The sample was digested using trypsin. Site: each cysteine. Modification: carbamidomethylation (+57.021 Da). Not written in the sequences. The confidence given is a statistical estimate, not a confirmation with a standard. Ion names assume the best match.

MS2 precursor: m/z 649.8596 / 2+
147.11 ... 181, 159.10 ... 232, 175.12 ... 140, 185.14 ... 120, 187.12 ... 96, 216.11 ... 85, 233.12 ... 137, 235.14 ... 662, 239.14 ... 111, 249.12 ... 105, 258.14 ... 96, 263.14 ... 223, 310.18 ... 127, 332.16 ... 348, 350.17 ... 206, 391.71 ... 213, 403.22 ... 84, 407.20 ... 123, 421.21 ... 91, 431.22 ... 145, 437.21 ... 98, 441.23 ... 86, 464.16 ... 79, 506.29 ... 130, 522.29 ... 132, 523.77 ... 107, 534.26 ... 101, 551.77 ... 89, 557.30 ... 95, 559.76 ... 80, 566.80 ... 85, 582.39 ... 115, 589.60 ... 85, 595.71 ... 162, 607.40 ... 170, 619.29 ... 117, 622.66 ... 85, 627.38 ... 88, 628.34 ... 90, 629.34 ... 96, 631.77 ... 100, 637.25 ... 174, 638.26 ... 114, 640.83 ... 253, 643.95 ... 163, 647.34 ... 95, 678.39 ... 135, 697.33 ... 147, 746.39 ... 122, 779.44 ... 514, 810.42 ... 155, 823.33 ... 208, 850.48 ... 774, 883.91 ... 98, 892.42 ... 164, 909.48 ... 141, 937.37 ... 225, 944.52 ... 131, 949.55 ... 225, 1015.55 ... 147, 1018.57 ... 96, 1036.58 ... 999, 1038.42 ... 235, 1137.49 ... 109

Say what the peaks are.
| m/z | ion |
|---|---|
| 175.12 | y1 |
| 678.39 | y6 |
| 779.44 | y7 |
| 850.48 | y8 |
| 949.55 | y9 |
| 1036.58 | y10 |
| 263.14 | b2 |
| 350.17 | b3 |
| 1018.57 | y10-H2O |
| 332.16 | b3-H2O |
| 431.22 | b4-H2O |
| 235.14 | a2 |
| 258.14 | internal SVA |
| 421.21 | internal YSVA |

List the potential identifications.
VYSVATATFLAR
How sure: very high, 99%

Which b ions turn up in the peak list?
b2 and b3.